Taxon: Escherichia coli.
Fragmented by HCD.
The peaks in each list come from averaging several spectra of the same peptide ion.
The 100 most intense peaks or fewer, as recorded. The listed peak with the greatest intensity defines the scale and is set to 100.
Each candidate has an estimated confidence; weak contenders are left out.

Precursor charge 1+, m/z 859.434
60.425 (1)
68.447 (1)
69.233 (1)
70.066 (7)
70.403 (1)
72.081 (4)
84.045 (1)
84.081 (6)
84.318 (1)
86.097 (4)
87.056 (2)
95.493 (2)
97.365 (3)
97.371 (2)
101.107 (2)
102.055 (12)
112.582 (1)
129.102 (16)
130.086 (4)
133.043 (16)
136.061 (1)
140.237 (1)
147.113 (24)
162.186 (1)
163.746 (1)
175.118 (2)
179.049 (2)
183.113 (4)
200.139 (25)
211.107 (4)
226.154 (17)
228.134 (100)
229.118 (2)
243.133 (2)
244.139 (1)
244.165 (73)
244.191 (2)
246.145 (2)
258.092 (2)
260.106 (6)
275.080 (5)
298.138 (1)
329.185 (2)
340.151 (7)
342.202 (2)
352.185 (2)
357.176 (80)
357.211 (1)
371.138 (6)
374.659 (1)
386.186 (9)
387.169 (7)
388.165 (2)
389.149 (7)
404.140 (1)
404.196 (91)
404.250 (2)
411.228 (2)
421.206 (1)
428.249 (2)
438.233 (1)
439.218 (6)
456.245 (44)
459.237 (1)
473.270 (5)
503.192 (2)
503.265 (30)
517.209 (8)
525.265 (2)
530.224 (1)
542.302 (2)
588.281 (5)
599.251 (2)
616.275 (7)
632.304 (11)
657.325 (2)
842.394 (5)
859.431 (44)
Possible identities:
- NLEVC(cam)PK [99%]
Share of listed intensity explained: 88% | Backbone bonds with an ion: 5 of 6 | Protein: Acetyl-coenzyme A carboxylase carboxyl transferase subunit beta (accD, P0A9Q5) | Position in protein: 42-48 | Order not shown by the fragments: N1-L2
Ions assigned: 70.066 [P immonium]; 72.081 [V immonium]; 84.045 [E-H2O immonium]; 84.081 [K-NH3 immonium]; 86.097 [L/I immonium]; 87.056 [a1]; 101.107 [K immonium]; 102.055 [E immonium]; 129.102 [y1-H2O]; 133.043 [C(cam) immonium]; 147.113 [y1]; 200.139 [a2]; 211.107 [internal EV-H2O]; 226.154 [y2-H2O]; 228.134 [b2]; 229.118 [internal EV]; 243.133 [internal LE]; 244.165 [y2]; 258.092 [internal C(cam)P]; 260.106 [internal VC(cam)]; 329.185 [a3]; 342.202 [internal LEV]; 357.176 [b3]; 371.138 [internal EVC(cam)-H2O]; 386.186 [y3-H2O]; 389.149 [internal EVC(cam)]; 404.196 [y3]; 428.249 [a4]; 438.233 [b4-H2O]; 439.218 [b4-NH3]; 456.245 [b4]; 503.265 [y4]; 588.281 [a5]; 599.251 [b5-NH3]; 616.275 [b5]; 632.304 [y5]; 859.431 [precursor]